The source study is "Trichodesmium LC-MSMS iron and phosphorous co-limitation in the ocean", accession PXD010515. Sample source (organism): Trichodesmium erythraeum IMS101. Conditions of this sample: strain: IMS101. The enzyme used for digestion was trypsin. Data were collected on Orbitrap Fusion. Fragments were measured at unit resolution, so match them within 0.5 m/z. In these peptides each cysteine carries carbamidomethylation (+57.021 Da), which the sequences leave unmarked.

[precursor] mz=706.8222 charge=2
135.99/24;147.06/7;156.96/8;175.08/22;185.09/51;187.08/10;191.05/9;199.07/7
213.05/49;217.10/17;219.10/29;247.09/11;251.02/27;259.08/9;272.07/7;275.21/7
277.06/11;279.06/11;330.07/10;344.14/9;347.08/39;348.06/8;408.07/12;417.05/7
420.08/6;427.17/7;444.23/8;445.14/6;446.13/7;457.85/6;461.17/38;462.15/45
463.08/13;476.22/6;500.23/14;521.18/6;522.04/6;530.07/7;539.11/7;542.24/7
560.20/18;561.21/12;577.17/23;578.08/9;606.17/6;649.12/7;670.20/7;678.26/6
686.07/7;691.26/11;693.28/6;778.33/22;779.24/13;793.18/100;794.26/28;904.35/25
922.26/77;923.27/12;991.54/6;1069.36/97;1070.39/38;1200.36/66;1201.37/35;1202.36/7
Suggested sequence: VLMFESEDDATR
Estimated confidence: 0.99
Theoretical neutral mass: 1411.6289 Da
Mass error: +0.6 ppm
Explained intensity: 64%
Bonds covered: 8 of 11
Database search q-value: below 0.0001
Species: Trichodesmium erythraeum
Observed mass: 1411.630 Da
Residues whose order the peaks leave open: V1-L2, S6-E7, A10-T11
Assigned peaks: 156.96 -> y1-H2O, 175.08 -> y1, 185.09 -> a2, 213.05 -> b2, 259.08 -> y2-NH3, 330.07 -> y3-NH3, 344.14 -> b3, 347.08 -> y3, 462.15 -> y4, 463.08 -> y4 13C, 560.20 -> y5-NH3, 577.17 -> y5, 578.08 -> y5 13C, 793.18 -> y7, 794.26 -> y7 13C, 904.35 -> y8-H2O, 922.26 -> y8, 923.27 -> y8 13C, 1069.36 -> y9, 1070.39 -> y9 13C, 1200.36 -> y10, 1201.37 -> y10 13C